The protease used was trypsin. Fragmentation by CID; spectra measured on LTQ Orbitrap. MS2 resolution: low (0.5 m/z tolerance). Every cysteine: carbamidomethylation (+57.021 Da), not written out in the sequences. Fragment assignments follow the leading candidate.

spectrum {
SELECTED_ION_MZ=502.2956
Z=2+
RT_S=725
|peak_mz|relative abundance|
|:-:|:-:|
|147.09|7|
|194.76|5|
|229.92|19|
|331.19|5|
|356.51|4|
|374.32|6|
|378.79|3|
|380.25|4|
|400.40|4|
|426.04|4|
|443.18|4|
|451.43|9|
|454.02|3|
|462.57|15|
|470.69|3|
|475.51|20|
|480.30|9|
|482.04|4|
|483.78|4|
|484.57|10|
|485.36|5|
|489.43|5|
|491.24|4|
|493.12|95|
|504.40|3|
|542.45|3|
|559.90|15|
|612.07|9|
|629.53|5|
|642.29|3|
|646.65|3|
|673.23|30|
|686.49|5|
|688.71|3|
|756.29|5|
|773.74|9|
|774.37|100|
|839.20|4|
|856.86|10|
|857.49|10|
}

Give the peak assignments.
m/z 147.09: y_1
m/z 229.92: b_2
m/z 331.19: b_3
m/z 374.32: y_3
m/z 489.43: y_4
m/z 493.12: precursor-H2O++
m/z 542.45: y_5-H2O
m/z 673.23: y_6
m/z 756.29: y_7-H2O
m/z 774.37: y_7
m/z 857.49: b_8

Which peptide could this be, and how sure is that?
TQTLADKVK
How sure: 99%
Close rivals: none close

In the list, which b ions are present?
b2, b3 and b8.

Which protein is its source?
Peptide chain release factor 3 (prfC, A0A2T5IQZ9), residues 2 to 10.